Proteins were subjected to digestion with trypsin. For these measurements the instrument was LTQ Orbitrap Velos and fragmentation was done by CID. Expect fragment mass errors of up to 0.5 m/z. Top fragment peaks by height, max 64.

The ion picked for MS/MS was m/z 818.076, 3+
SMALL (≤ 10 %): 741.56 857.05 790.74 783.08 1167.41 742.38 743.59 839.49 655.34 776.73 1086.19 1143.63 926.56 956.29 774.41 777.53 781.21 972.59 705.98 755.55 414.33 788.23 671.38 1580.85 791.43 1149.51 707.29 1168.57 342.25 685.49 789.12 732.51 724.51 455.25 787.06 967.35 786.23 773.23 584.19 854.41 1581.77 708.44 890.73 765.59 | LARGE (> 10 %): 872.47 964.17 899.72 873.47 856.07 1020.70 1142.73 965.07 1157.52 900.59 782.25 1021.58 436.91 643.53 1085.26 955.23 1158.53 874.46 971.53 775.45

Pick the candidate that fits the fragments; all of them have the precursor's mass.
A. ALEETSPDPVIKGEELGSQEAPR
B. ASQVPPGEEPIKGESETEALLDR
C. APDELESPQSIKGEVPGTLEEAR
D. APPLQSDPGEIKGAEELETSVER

Option C. b and y ions matched to peaks: 4 for A, 0 for B, 21 for C and 2 for D.

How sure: 0.99
Labelled peaks:
ion	m/z
y8++	436.91
y12++	643.53
b6	655.34
b14-H2O++	732.51
b14++	741.56
y7	775.45
b15-H2O++ or b15-NH3++	782.25
b15++	790.74
y8-H2O	854.41
y16++	856.07
y8	872.47
y8 isotope	873.47
y17++	899.72
y18-H2O++	955.23
y18++	964.17
b9	967.35
y9	971.53
y9 isotope	972.59
y19++	1020.70
y20++	1085.26
y21++	1142.73
b11-H2O	1149.51
y11	1157.52
y11 isotope	1158.53
b15	1580.85
b15 isotope	1581.77